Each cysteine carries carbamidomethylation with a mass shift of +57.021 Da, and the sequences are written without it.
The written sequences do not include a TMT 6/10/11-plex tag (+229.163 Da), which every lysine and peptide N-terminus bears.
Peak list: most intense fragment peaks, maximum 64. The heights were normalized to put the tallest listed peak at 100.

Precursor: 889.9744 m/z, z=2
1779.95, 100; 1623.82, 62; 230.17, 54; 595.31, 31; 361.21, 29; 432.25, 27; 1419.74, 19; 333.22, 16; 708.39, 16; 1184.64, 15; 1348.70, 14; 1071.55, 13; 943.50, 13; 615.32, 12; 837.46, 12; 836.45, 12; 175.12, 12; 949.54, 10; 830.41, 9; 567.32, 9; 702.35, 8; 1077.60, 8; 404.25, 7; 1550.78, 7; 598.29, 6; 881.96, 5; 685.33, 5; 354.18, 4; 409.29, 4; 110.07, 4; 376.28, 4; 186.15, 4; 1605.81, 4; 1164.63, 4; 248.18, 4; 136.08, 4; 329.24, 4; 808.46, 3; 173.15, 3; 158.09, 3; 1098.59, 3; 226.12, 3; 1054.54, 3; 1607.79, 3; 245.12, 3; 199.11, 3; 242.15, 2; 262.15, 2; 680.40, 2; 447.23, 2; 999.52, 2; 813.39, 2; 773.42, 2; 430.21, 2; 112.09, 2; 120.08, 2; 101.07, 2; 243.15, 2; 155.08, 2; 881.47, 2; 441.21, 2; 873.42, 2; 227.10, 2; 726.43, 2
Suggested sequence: MAYLQIQSPAGQSR
Estimated confidence: confident
Modified residues: only the fixed ones
Formula: C74[13C]4H128N21[15N]O23S
Calculated monoisotopic mass: 1777.9348 Da
Error: -0.3 ppm
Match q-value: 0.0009
Protein: Cathepsin G (CTSG, P08311)
Position in protein: 35-48
Protein's organism: Homo sapiens
Peptide ends: one end was not made by the enzyme
Order not shown by the fragments: P9-A10, G11-Q12
Assigned peaks: 101.07 (imm(Q)), 112.09 (imm(R-NH3)), 136.08 (imm(Y)), 158.09 (y1-NH3), 175.12 (y1), 226.12 (int PAG), 230.17 (cleaved tag), 242.15 (int LQ), 245.12 (y2-NH3), 262.15 (y2), 333.22 (a1), 354.18 (int PAGQ), 361.21 (b1), 404.25 (a2), 430.21 (y4-NH3), 432.25 (b2), 441.21 (int PAGQS), 447.23 (y4), 567.32 (a3), 595.31 (b3), 598.29 (y6-NH3), 615.32 (y6), 680.40 (a4), 685.33 (y7-NH3), 702.35 (y7), 708.39 (b4), 808.46 (a5), 813.39 (y8-NH3), 830.41 (y8), 836.45 (b5), 837.46 (b5 13C), 943.50 (y9), 949.54 (b6), 1054.54 (y10-NH3), 1071.55 (y10), 1077.60 (b7), 1164.63 (b8), 1184.64 (y11)

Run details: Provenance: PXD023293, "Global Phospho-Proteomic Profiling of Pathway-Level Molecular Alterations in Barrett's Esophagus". Material from Homo sapiens was analysed. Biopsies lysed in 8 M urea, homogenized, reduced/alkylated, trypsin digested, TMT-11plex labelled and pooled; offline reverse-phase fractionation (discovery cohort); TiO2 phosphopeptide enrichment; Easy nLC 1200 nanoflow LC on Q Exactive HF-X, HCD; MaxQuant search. Experimental condition: material: esophageal biopsy; multiplexed: Barrett's esophagus, paired adjacent normal and non-Barrett's control biopsies. Cleavage enzyme: trypsin. These spectra were measured on Q Exactive HF-X. Fragments with a clear isotope pattern were recalculated as singly charged ions.